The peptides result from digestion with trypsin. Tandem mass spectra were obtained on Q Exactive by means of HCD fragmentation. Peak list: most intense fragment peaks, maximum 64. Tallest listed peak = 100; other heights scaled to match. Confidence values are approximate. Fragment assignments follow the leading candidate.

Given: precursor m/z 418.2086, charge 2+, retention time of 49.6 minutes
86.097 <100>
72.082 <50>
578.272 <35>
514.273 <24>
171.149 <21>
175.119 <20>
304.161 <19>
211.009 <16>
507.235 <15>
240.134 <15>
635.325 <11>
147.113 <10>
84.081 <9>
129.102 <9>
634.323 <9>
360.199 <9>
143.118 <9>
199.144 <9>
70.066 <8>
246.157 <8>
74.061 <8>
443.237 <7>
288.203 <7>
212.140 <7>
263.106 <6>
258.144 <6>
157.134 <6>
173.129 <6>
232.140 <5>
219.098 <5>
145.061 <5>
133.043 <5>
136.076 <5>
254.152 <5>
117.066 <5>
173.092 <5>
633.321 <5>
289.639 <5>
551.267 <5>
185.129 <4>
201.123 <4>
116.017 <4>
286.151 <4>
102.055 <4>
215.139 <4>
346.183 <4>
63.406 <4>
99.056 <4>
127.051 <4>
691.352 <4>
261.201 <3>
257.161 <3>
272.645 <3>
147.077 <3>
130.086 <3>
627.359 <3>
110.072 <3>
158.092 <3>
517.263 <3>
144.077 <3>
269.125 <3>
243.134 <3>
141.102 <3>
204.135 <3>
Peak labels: 175.119 (y1); 232.140 (y2); 360.199 (y3); 507.235 (y4); 578.272 (y5); 289.639 (y5^2); 691.352 (y6); 346.183 (y6^2); 145.061 (b2); 258.144 (b3); 158.092 (y1-NH3); 443.237 (y4-CH4SO); 514.273 (y5-CH4SO); 627.359 (y6-CH4SO); 127.051 (b2-H2O); 240.134 (b3-H2O); 117.066 (a2); 86.097 (L/I immonium)
Interpretation: GSIAM(ox)QGR
Probability: 99%
Share of listed intensity explained: 45%
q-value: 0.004
Measured neutral mass: 834.403 Da
Peptide ends: one end was not made by the enzyme
Order not fixed by the main ion series: G1-S2